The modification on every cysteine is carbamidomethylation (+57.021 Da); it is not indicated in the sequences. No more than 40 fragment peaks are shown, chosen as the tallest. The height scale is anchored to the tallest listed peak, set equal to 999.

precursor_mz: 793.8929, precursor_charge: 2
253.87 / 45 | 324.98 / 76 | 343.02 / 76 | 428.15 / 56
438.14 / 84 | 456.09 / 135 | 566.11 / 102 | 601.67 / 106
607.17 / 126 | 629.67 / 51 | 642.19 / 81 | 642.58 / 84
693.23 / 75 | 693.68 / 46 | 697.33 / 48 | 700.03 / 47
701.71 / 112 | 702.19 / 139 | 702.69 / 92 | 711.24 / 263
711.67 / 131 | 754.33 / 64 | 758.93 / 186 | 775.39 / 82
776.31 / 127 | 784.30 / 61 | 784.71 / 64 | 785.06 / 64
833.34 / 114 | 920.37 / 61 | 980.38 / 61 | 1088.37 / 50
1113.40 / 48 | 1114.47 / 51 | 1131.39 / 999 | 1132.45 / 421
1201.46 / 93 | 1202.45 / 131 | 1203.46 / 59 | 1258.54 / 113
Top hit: AISLAPNSPEPYN(+0.98)GR
Certainty: 80%
Observed mass: 1585.771 Da
Annotated peaks: a5 at 428.15, b5-18 at 438.14, b5 at 456.09, y10^2+ at 566.11, y11^2+ at 601.67, y5 at 607.17, y13^2+ at 702.19, b8 at 754.33, prec-18^2+ at 784.71, y7 or b9-18 at 833.34, y8 at 920.37, b10 at 980.38, y10-18 at 1113.40, y10-17 at 1114.47, y10 at 1131.39, y10 isotope at 1132.45, y11 at 1202.45, y11 isotope at 1203.46

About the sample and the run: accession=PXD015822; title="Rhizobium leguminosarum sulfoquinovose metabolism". The sample analysed here came from Rhizobium cf. leguminosarum. The sample: material: whole cell lysate; treatment: sulfoquinovose. The proteins were cleaved with trypsin. The peptide ions were fragmented by CID; the mass spectrometer was LTQ Orbitrap Elite. The fragment scans are low resolution (about ±0.5 m/z).